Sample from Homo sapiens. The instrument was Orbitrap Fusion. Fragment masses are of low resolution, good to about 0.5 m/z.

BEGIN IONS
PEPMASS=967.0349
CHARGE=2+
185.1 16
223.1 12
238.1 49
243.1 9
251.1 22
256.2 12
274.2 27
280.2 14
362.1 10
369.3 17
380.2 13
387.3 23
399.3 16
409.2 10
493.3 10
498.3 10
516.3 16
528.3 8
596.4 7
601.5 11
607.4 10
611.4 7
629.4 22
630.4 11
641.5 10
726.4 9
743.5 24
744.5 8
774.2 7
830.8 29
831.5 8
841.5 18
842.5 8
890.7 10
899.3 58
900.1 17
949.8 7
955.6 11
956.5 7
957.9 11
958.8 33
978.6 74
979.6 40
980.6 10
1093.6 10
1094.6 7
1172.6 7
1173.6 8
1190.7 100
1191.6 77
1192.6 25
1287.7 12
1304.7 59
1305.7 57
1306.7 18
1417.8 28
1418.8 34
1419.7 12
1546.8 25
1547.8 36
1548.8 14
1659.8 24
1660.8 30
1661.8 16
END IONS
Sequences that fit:
- K[Label:13C(6)15N(2)]HLEINPDHSIIETLR[Label:13C(6)15N(4)]: 99%
Molecular formula: C72[13C]12H139N19[15N]6O26
Calculated mass: 1932.0548 Da
Precursor mass error: +0.2 ppm
Source protein: Heat shock protein HSP 90-alpha (HSP90AA1, P07900)
Neutral mass: 1932.055 Da
Stretches of unproven order: S10-I11, T14-L15
Peak identities:
y1: 185.1
y3: 399.3
y4: 528.3
y5: 641.5
y7: 841.5
y8: 978.6
y9: 1093.6
y10: 1190.7
y11: 1304.7
y12: 1417.8
y13: 1546.8
y13²⁺: 774.2
y14: 1659.8
y14²⁺: 830.8
y15²⁺: 899.3
b2: 274.2
b3: 387.3
b4: 516.3
b5: 629.4
b6: 743.5
b8: 955.6
y2-H2O: 280.2
y10-H2O: 1172.6
y10-NH3: 1173.6
y11-NH3: 1287.7
b2-H2O: 256.2
b3-H2O: 369.3
b4-H2O: 498.3
b5-H2O: 611.4
b6-NH3: 726.4
precursor-H2O²⁺: 957.9
b5 isotope: 630.4
b6 isotope: 744.5
y7 isotope: 842.5
b8 isotope: 956.5
y8 isotope: 979.6
y9 isotope: 1094.6
y10 isotope: 1191.6
y11 isotope: 1305.7
y14 isotope: 1660.8